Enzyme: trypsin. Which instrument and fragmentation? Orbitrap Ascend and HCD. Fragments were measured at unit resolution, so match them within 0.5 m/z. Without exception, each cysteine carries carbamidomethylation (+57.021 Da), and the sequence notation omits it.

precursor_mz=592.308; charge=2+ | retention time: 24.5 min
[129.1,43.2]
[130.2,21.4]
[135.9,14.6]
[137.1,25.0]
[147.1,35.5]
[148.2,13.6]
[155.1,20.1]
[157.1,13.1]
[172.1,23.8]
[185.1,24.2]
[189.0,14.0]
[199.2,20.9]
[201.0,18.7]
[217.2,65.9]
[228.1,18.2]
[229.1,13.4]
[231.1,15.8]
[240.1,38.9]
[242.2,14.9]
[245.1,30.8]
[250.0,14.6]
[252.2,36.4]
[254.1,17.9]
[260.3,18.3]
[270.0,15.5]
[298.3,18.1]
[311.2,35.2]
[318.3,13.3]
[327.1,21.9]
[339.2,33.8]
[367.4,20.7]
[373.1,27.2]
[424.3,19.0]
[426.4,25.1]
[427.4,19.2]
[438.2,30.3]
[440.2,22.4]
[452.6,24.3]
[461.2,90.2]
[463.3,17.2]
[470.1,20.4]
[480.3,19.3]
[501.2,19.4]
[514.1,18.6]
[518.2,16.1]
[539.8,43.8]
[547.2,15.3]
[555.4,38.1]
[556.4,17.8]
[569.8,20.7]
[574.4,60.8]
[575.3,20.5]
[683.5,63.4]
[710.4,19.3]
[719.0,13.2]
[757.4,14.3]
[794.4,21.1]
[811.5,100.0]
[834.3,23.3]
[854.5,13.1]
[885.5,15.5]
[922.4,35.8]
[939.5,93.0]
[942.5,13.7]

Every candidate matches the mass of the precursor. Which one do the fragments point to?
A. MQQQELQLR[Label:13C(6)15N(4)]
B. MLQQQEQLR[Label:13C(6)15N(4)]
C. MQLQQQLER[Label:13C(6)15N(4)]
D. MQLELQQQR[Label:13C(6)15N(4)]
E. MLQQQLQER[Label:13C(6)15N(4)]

The peptide is MLQQQEQLR[Label:13C(6)15N(4)] (B). How many b and y ions does each candidate match? 6 for A, 11 for B, 9 for C, 4 for D and 9 for E.

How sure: 0.99
Fragment ions: 811.5 is y6 | 939.5 is y7 | 217.2 is a2 | 683.5 is y5 | 555.4 is y4 | 245.1 is b2 | 373.1 is b3 | 426.4 is y3 | 185.1 is y1 | 501.2 is b4 | 298.3 is y2 | 556.4 is y4 iso1